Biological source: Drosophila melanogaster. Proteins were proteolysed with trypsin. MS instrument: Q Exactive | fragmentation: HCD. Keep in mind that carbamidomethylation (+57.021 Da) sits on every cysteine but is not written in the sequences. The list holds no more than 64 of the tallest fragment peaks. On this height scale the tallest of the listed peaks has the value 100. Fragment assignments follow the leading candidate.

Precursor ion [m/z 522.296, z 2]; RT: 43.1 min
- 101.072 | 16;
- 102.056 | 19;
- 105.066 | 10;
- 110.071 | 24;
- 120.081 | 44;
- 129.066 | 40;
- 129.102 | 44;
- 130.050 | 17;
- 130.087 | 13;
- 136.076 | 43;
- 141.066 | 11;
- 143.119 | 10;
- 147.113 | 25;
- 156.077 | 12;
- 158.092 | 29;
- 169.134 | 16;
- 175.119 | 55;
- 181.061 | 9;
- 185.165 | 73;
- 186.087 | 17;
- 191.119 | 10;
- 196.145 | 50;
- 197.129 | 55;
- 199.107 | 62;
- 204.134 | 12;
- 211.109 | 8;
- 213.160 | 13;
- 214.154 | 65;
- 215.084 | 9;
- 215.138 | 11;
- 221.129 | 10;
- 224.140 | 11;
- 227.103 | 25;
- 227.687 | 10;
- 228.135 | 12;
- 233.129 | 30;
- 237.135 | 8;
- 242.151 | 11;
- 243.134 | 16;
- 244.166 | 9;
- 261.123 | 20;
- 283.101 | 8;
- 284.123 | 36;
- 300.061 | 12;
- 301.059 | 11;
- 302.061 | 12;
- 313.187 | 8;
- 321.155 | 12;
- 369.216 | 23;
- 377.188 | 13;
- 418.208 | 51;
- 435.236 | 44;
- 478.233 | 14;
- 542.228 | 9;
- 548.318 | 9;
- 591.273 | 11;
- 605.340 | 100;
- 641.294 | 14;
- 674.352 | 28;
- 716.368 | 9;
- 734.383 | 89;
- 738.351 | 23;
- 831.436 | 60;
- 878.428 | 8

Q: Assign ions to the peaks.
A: 175.12 [y1] | 435.24 [y3] | 548.32 [y4] | 605.34 [y5] | 734.38 [y6] | 831.44 [y7] | 213.16 [b2] | 158.09 [y1-NH3] | 321.16 [y2-NH3] | 418.21 [y3-NH3] | 716.37 [y6-H2O] | 185.17 [a2] | 284.12 [internal PEG] | 102.06 [imm. E] | 136.08 [imm. Y]

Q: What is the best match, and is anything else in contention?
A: IVPEGLPYR
Chance of being right: 0.99

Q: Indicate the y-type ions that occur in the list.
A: y1, y3, y4, y5, y6 and y7.

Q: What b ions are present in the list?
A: b2.

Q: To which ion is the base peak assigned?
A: The peak at m/z 605.340 belongs to y5, i.e. the last 5 residues (GLPYR), charge 1+.